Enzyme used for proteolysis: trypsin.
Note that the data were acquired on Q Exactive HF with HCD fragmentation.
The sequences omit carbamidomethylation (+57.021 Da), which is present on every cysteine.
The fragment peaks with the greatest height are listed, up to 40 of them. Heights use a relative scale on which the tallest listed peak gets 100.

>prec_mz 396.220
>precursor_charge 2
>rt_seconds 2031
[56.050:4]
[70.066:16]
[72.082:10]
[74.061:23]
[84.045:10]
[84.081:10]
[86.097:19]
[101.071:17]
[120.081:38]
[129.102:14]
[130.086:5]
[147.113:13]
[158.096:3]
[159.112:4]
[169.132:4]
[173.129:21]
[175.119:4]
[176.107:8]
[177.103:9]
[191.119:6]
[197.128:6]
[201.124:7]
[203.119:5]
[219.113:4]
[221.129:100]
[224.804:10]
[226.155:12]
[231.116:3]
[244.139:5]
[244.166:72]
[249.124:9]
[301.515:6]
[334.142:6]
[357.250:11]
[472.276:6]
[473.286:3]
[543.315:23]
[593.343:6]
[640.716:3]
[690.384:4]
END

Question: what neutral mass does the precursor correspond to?
A neutral mass of 790.425 Da follows from (m/z − 1.00728) × 2.

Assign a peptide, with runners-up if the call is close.
TFADLPK
Posterior probability: 99%
Next best: none

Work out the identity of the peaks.
- 70.066: imm P
- 74.061: a1
- 84.081: imm K-NH3
- 86.097: imm L/I
- 120.081: imm F
- 129.102: y1-H2O
- 130.086: y1-NH3
- 147.113: y1
- 191.119: internal-FA-CO
- 219.113: internal-FA
- 221.129: a2
- 226.155: y2-H2O
- 231.116: b2-H2O
- 244.166: y2
- 249.124: b2
- 334.142: internal-FAD
- 357.250: y3
- 472.276: y4
- 543.315: y5
- 690.384: y6

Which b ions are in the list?
b2.

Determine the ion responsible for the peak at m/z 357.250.
m/z 357.250, ion y3, the last 3 residues (LPK), charge 1+.

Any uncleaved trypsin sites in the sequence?
It has none.